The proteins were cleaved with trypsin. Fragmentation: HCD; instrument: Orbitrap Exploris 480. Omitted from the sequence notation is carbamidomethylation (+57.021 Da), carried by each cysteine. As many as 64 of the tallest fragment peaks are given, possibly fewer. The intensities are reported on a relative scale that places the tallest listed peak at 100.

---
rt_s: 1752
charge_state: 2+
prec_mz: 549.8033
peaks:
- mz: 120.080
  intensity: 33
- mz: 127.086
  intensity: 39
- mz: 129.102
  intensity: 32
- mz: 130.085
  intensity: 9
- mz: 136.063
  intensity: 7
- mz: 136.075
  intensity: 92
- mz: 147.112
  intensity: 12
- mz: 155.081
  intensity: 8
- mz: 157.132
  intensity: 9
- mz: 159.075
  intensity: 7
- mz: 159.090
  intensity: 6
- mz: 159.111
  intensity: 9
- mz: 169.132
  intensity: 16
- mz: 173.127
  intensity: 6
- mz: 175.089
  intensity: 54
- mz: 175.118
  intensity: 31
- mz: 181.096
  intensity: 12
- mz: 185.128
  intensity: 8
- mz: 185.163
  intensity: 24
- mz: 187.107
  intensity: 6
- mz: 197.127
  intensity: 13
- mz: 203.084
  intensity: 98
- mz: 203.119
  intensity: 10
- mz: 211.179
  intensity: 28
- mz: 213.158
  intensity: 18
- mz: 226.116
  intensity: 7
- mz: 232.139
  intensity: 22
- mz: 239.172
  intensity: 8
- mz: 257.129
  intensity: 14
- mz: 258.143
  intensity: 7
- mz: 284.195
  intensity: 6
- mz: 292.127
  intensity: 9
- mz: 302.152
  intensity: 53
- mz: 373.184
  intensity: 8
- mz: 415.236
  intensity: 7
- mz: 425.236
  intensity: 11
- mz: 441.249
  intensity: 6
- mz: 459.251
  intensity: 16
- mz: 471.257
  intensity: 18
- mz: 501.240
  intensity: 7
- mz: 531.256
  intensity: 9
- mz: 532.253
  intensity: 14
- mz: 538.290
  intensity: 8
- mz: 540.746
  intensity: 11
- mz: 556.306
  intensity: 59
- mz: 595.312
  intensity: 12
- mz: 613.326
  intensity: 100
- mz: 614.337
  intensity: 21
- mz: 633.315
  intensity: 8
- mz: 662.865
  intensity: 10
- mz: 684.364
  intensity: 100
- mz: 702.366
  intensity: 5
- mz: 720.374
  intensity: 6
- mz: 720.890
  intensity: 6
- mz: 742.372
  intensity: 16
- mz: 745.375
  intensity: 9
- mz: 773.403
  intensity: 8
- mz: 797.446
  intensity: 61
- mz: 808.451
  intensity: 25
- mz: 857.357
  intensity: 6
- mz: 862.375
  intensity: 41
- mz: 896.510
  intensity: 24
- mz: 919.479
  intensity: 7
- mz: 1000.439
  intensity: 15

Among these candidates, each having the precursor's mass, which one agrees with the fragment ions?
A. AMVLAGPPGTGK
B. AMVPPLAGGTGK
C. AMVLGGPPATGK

A, i.e. AMVLAGPPGTGK. How many b and y ions match? 10 for A, 5 for B and 7 for C.

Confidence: firm
Ion assignments: int. GP-CO = 127.086, y1-H2O = 129.102, y1-NH3 = 130.085, y1 = 147.112, int. GP = 155.081, int. LA-CO = 157.132, int. GT = 159.075, a2 = 175.089, int. LA = 185.128, int. VL-CO = 185.163, y2-NH3 = 187.107, b2 = 203.084, int. VL = 213.158, int. AGP = 226.116, int. VLA = 284.195, b3 = 302.152, b4 = 415.236, y5-H2O = 441.249, y5 = 459.251, y6-H2O = 538.290, y6 = 556.306, y7-H2O = 595.312, y7 = 613.326, y8 = 684.364, y9 = 797.446, y10 = 896.510